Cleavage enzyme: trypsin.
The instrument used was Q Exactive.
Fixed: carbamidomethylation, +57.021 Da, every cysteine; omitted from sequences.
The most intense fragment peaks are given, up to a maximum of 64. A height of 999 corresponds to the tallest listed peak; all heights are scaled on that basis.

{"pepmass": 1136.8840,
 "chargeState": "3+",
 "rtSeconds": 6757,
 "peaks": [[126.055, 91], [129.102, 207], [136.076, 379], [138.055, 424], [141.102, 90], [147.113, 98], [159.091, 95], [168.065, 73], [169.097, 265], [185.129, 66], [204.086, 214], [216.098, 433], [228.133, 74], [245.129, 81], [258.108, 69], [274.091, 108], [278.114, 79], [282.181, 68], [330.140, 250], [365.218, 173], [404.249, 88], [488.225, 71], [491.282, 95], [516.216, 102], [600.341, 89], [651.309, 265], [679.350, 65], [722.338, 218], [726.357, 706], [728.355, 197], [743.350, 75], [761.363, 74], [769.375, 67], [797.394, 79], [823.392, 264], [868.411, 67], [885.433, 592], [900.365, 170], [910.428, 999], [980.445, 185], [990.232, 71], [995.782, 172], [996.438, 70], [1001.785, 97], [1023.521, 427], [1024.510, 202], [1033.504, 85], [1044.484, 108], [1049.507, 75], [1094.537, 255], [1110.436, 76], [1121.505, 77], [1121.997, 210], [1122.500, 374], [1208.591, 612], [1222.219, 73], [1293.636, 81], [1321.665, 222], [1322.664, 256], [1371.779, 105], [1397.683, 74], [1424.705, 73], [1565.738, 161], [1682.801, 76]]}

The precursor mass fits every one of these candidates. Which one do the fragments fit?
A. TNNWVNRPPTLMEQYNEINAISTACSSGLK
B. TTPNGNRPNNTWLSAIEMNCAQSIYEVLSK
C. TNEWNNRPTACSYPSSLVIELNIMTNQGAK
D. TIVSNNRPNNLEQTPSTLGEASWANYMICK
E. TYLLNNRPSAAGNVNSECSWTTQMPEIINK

The answer is A.

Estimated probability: 0.99
Matched peaks:
129.102  y1-H2O
136.076  imm Y
147.113  y1
159.091  imm W
185.129  internal AI
216.098  b2
228.133  internal IN
258.108  internal EQ
278.114  internal YN
330.140  b3
404.249  y4
488.225  a4
491.282  y5
516.216  b4
651.309  y6
722.338  y7
823.392  y8
868.411  b7-NH3
885.433  b7
910.428  y9
1023.521  y10
1044.484  b17++
1094.537  y11
1208.591  y12
1293.636  b22++
1321.665  y13
1322.664  y13 isotope
1397.683  y25++
1424.705  b12